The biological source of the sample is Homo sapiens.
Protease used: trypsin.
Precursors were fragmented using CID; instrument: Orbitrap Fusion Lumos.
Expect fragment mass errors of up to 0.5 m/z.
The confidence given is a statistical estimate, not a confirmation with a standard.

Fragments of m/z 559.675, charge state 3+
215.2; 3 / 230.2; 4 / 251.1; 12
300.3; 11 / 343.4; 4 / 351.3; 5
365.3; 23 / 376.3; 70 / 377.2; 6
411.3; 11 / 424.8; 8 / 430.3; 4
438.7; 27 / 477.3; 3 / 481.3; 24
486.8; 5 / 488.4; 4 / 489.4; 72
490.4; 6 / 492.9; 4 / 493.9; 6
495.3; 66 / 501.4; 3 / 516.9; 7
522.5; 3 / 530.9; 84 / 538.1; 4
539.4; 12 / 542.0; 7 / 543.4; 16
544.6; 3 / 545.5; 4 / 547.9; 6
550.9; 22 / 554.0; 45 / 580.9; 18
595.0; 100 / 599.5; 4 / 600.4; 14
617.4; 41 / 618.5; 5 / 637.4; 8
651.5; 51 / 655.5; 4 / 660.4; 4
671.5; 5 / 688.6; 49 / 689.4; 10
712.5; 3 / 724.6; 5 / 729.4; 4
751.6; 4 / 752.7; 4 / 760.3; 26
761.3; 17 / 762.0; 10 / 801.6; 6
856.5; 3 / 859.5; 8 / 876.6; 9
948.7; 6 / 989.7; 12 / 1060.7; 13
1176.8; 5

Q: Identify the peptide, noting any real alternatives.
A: [+229.1629]-RDVEFLAQLK[+229.1629], 99%

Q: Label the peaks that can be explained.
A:
m/z 595.0: b8^2
m/z 530.9: b7^2
m/z 489.4: y2
m/z 376.3: y1
m/z 495.3: b6^2
m/z 651.5: b9^2
m/z 688.6: y4
m/z 554.0: p-18^3
m/z 617.4: y3
m/z 438.7: b5^2
m/z 365.3: b4^2
m/z 600.4: b3
m/z 1060.7: b7
m/z 539.4: y7^2
m/z 989.7: b6
m/z 251.1: b2^2
m/z 689.4: y4 M+1
m/z 876.6: b5
m/z 859.5: b5-17
m/z 637.4: y9-18^2
m/z 377.2: y1 M+1
m/z 948.7: y6
m/z 490.4: y2 M+1
m/z 801.6: y5
m/z 618.5: y3 M+1
m/z 1176.8: y8
m/z 671.5: y4-17
m/z 599.5: y3-18
m/z 729.4: b4
m/z 501.4: b2
m/z 712.5: b4-17

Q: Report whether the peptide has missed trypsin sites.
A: Cleavage did not occur after R1; the total is 1.